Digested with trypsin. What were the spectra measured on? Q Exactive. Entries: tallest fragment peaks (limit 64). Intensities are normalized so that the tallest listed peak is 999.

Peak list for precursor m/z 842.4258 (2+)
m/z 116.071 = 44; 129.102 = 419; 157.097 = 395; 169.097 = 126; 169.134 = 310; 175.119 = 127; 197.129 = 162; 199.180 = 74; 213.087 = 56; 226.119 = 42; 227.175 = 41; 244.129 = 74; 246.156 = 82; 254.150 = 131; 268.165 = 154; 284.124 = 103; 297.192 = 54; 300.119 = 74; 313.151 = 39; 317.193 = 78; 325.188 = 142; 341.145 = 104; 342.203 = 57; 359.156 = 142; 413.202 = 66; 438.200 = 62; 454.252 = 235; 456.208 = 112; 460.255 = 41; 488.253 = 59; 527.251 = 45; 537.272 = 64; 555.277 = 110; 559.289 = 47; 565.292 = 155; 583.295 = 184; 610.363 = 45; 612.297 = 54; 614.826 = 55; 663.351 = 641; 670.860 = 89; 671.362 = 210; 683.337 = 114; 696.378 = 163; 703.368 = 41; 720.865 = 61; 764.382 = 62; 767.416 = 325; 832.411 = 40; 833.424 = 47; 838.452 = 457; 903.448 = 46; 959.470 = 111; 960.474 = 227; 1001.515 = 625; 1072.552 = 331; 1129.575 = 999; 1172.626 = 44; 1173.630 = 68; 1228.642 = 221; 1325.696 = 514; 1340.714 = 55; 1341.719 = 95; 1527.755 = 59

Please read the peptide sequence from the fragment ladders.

With a charge of 2+, the precursor at m/z 842.4258 amounts to 1682.837 Da as a neutral molecule.

The y ions, taken from the C-terminus, build up from water plus a proton (19.018):
y1 175.119: +156.101 = R
y2 246.156: +71.037 = A
y3 317.193: +71.037 = A
y4 454.252: +137.059 = H
y5 583.295: +129.043 = E
y6 696.378: +113.083 = L/I
y7 767.416: +71.038 = A
y8 838.452: +71.036 = A
y9 1001.515: +163.063 = Y
y10 1072.552: +71.037 = A
y11 1129.575: +57.023 = G
y12 1228.642: +99.067 = V
y13 1325.696: +97.054 = P
y15 1527.755: +202.059 = a gap, perhaps A + M, or D + S
From the last y ion up to MH+: 156.09 = a gap, perhaps R, or G + V

b-ion series, N-terminus onward, starting at 1.007 (a proton):
b? 157.097: +156.090 = a gap, perhaps R, or G + V
b? 244.129: +87.032 = S
b? 359.156: +115.027 = D
b? 456.208: +97.052 = P
b? 555.277: +99.069 = V
b? 612.297: +57.020 = G
b? 683.337: +71.040 = A

So far the sequence reads (156.090 Da)SDPVGAYAALEHAAR, with masses in place of the unread parts. Each L may be isoleucine.

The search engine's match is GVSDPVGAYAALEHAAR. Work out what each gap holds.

- GV: calculated 156.090, observed 156.090
The whole peptide comes to 1682.838 Da, against 1682.837 measured.

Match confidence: 99%
Labelled peaks:
a2 129.102
b2 157.097
internal PV-CO 169.134
y1 175.119
internal PV 197.129
internal DP 213.087
b3-H2O 226.119
b3 244.129
y2 246.156
internal PVG 254.150
internal SDP 300.119
y3 317.193
internal PVGA 325.188
b4-H2O 341.145
b4 359.156
b5-H2O 438.200
y4 454.252
b5 456.208
internal PVGAY 488.253
b6-H2O 537.272
b6 555.277
internal PVGAYA 559.289
y11++ 565.292
y5 583.295
b7 612.297
y12++ 614.826
y13++ 663.351
b8 683.337
y6 696.378
y14++ 720.865
y15++ 764.382
y7 767.416
p-H2O++ 833.424
y8 838.452
y9 1001.515
y10 1072.552
y11 1129.575
y12 1228.642
y13 1325.696
y15 1527.755